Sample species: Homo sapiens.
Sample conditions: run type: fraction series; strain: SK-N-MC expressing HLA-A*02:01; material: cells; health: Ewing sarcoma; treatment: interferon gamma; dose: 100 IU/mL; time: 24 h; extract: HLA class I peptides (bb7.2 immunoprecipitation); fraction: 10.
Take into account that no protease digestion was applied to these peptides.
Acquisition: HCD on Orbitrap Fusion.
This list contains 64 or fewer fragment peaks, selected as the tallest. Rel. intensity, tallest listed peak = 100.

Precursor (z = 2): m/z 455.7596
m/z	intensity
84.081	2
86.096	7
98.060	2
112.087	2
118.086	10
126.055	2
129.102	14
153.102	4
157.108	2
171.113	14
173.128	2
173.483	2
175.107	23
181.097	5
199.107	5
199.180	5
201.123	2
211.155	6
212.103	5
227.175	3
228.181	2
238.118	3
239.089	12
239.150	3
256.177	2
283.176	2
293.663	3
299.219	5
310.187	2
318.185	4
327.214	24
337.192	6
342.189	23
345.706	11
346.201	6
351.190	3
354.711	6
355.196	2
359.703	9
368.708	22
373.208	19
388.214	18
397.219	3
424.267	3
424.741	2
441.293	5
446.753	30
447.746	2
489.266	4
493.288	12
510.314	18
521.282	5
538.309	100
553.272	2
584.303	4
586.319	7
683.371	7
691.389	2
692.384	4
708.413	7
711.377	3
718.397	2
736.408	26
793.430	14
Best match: RVAPNPTGV (confidence 99%)
Modified residues: none; Formula: C39H67N13O12; Calculated monoisotopic mass: 909.5032 Da; Explained intensity: 69%; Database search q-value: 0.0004; Protein match: Epidermal growth factor-like protein 7 (EGFL7, Q9UHF1); Residues: 184-192; Precursor neutral mass: 909.505 Da; Residues the ladder does not order: R1-V2
Annotated peaks: 538.309: b5; 446.753: precursor-H2O^2; 736.408: b7; 327.214: b3; 175.107: y2; 368.708: b7^2; 373.208: y4; 510.314: a5; 388.214: b8-H2O^2; 793.430: b8; 171.113: internal-VA; 118.086: y1; 359.703: b7-H2O^2; 708.413: a7; 199.107: internal-PT; 521.282: b5-NH3; 299.219: a3; 212.103: internal-PN; 181.097: internal-PT-H2O; 584.303: y6; 318.185: b6^2; 397.219: b8^2; 239.150: b2-NH3; 424.267: b4; 228.181: a2; 718.397: b7-H2O; 256.177: b2; 112.087: imm. R-NH3; 355.196: y4-H2O; 310.187: b3-NH3